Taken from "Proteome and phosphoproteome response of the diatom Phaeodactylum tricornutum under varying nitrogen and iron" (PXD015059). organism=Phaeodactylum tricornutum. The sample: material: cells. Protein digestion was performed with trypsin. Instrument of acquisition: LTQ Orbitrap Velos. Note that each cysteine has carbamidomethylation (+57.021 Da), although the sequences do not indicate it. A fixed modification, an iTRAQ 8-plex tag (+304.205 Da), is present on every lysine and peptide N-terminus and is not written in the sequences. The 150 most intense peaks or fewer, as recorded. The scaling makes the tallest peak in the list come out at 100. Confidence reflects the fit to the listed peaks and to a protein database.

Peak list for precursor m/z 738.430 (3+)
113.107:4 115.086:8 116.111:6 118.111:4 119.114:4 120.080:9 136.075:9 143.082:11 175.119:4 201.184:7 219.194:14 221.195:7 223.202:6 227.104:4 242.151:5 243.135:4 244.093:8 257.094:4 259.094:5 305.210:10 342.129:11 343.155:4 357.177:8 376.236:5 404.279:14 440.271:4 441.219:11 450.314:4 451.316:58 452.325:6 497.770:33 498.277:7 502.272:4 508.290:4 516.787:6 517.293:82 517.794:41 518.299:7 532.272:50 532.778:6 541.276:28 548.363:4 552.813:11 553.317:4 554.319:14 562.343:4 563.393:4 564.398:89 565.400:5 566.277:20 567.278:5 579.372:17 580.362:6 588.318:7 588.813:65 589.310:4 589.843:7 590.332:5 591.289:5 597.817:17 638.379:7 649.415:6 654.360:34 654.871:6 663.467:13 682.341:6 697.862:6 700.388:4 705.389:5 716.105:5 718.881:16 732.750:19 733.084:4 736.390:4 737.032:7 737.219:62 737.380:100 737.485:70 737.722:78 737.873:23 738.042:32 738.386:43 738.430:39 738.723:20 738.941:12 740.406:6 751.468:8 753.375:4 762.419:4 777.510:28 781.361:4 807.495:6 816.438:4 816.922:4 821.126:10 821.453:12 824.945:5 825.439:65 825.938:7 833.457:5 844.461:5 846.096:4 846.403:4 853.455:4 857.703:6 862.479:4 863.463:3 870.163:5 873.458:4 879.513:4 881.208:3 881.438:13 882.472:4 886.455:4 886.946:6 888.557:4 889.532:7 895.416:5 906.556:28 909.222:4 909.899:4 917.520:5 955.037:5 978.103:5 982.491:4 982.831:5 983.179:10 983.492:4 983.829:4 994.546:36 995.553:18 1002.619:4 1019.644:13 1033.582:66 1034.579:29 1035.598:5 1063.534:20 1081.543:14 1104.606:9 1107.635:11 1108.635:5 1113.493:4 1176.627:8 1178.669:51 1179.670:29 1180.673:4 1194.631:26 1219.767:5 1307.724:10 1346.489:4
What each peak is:
* 451.316 = y1 +K
* 564.398 = y2 +L
* 663.467 = y3 +V
* 777.510 = y4 +N
* 906.556 = y5 +E
* 1019.644 = y6 +I
* 1219.767 = y8 +SL
* 682.341 = b3 +M[+15.9949]TE
* 753.375 = b4 +A
* 881.438 = b5 +Q
* 1081.543 = b7 +LS
* 1194.631 = b8 +L
* 1307.724 = b9 +I
* 888.557 = y5-H2O
* 889.532 = y5-NH3
* 1002.619 = y6-NH3
* 1063.534 = b7-H2O
* 1176.627 = b8-H2O
* 732.750 = parent-NH3 3+
* 738.430 = parent 3+
* 357.177 = IEN internal
* 305.210 = cleaved tag
* 113.107 = reporter ion
* 116.111 = reporter ion
* 118.111 = reporter ion
* 119.114 = reporter ion
* 565.400 = y2 isotope
* 733.084 = parent-NH3 3+ isotope
Call: M[+15.9949]TEAQLSLIENVLK (confidence 99%)
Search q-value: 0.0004 | Species: Phaeodactylum tricornutum